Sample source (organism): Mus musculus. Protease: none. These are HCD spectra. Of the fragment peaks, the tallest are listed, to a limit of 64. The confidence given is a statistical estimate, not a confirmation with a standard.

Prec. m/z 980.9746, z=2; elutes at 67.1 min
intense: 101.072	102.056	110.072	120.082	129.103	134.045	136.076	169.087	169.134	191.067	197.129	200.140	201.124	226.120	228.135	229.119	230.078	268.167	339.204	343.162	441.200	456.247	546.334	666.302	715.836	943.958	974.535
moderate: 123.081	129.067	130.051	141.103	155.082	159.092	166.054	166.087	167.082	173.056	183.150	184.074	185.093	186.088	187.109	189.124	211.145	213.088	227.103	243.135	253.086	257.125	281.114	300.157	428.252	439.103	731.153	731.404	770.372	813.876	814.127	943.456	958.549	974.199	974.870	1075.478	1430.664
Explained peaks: y(2) 189.124; b(2) 197.129; b(3) 268.167; b(4) 339.204; b(8) 770.372; b(11) 1075.478; b(14) 1430.664; a(2) 169.134; immonium Q 101.072; immonium E 102.056
Putative peptide: PVAATNSESAM[Oxidation]QQVLDNLG
Assignment confidence: high
Chemical formula: C80H133N23O32S | Precursor error: +7.1 ppm | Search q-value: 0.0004 | Protein's organism: Mus musculus | Neutral mass: 1959.935 Da | Order not fixed by the main ion series: P1-V2, T5-E8, S9-M11, Q12-V14, L15-N17, L18-G19